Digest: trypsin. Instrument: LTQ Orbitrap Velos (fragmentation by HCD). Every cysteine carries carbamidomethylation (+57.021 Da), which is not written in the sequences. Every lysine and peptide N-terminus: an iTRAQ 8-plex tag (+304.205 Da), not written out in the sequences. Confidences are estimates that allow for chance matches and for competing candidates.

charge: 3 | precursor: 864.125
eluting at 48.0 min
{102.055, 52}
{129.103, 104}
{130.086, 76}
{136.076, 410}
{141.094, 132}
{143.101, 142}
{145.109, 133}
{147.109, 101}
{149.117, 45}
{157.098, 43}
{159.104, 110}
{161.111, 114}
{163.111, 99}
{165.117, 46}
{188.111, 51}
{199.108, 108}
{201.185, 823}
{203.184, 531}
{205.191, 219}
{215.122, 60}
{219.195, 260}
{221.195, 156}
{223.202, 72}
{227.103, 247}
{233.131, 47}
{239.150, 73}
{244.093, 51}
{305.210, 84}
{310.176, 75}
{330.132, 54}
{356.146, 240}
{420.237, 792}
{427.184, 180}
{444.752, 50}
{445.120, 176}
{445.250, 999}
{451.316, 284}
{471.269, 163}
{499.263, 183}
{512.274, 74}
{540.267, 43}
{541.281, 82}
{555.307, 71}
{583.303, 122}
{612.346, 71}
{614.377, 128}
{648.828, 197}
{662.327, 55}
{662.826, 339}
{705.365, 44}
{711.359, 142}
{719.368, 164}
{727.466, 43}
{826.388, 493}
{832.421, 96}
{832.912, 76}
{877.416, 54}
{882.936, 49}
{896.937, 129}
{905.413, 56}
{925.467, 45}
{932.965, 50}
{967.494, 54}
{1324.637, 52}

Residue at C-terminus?
Lysine, symbol K.

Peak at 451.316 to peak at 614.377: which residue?
Observed difference: 163.061. Matching residue: tyrosine (Y). Residue mass: 163.063.

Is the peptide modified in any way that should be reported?
No reportable modification.

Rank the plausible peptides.
DYQDVRNEIPEEALYK (confidence 0.99)

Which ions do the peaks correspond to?
b1 (420.237), b4 (826.388), imm(Y) (136.076), b8²⁺ (662.826), y1 (451.316), internal PEE (356.146), internal QDVR (499.263), internal PEEA (427.184), b9²⁺ (719.368), b3 (711.359), b12²⁺ (896.937), y2 (614.377), b2 (583.303), b11²⁺ (832.421), intact tag (305.210), b6²⁺ (541.281), b11²⁺ 13C (832.912), a2 (555.307), internal EEA (330.132), imm(E) (102.055), b8 (1324.637), b5 (925.467), y3 (727.466), internal PEEAL (540.267)